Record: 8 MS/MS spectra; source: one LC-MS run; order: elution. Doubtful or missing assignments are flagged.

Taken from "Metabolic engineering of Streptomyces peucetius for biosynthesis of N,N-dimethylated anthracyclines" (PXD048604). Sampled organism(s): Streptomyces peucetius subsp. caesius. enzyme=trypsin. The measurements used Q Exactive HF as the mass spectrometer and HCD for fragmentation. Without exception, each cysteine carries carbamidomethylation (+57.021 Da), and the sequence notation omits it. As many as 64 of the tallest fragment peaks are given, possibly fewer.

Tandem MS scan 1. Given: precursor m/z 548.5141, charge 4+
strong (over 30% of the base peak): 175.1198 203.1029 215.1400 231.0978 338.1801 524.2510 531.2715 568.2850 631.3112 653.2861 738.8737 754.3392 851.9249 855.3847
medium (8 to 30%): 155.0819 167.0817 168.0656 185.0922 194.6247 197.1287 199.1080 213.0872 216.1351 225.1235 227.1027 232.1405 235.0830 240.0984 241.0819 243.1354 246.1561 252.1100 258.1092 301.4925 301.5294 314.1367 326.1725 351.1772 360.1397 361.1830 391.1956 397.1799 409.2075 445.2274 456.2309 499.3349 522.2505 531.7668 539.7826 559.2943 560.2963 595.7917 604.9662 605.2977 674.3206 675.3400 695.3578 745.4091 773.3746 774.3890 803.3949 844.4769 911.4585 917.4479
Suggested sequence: unassigned

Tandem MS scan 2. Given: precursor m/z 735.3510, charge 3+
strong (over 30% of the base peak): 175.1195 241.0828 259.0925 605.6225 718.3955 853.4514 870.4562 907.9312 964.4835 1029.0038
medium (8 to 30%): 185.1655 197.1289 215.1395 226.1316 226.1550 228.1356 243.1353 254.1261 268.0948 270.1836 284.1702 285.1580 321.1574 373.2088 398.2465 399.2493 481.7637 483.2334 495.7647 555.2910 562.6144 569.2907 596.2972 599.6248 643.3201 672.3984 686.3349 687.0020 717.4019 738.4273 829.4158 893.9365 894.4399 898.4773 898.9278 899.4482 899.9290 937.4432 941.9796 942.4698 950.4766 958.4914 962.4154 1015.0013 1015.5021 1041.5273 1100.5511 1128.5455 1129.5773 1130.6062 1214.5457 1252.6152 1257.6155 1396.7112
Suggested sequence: no reliable match

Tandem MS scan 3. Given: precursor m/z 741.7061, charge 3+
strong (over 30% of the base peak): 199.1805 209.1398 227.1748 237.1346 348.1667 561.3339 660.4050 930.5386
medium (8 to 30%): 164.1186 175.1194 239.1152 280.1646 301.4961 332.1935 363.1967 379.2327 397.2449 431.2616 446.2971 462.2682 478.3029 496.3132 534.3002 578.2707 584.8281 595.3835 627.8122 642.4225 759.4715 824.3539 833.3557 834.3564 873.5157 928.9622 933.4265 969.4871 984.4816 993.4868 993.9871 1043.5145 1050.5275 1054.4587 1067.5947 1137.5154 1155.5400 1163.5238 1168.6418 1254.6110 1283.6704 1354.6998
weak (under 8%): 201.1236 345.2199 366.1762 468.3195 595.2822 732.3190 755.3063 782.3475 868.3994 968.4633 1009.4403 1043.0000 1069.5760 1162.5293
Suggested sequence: no confident match

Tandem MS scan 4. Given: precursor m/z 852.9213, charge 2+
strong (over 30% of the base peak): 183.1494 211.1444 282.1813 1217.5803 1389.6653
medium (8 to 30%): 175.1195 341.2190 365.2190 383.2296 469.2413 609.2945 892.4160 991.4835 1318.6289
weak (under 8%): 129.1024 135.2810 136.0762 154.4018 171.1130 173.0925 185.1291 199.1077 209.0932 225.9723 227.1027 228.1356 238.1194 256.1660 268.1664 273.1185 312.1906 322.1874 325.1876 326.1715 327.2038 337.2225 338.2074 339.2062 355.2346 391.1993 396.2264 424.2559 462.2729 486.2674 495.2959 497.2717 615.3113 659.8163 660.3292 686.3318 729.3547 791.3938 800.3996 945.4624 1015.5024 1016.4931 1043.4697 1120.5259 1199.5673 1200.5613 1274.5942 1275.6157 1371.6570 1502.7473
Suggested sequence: no confident match

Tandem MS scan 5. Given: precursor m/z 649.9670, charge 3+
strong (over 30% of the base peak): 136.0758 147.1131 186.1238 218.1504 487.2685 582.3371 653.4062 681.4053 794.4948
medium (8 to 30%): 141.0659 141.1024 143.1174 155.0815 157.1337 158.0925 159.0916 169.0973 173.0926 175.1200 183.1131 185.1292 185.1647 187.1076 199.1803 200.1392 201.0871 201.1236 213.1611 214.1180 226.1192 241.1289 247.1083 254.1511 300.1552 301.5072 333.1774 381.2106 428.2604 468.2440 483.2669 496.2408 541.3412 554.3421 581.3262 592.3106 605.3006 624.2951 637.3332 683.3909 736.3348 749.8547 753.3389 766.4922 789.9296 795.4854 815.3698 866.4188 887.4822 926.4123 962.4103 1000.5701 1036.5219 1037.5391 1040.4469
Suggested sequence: unknown

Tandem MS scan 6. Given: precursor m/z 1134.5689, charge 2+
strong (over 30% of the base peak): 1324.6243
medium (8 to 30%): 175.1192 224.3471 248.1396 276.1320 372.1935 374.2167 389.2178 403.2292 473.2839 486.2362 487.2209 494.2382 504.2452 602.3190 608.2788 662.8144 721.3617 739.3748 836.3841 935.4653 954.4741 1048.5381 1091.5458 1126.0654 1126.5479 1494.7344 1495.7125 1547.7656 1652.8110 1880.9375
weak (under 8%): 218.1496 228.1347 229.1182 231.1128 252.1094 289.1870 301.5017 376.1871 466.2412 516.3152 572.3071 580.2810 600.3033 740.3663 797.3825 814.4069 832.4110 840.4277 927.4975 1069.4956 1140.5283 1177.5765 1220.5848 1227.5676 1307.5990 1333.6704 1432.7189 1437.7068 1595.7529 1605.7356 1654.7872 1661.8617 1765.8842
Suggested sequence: unidentified

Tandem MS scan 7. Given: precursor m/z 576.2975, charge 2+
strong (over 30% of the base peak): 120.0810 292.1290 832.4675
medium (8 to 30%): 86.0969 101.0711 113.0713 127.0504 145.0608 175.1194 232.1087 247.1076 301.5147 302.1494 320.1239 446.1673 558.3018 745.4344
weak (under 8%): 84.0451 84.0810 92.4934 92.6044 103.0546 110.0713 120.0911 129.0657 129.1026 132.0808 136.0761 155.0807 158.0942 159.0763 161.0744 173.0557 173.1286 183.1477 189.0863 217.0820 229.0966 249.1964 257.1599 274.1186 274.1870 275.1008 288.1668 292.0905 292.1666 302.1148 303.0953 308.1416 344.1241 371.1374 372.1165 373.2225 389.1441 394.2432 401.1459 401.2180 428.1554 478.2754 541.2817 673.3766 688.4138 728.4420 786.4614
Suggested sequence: unidentified

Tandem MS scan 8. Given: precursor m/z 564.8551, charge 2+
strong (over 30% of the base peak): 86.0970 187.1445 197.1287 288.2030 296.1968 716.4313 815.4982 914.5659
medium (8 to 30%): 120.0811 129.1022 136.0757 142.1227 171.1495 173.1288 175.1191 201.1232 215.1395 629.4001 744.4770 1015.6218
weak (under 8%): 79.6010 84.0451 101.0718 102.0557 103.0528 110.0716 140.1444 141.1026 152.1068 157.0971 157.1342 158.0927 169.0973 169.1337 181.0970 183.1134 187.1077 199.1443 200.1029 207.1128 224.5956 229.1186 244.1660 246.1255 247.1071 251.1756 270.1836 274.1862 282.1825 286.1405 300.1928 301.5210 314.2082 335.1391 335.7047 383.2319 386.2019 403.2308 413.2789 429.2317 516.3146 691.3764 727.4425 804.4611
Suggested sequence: none found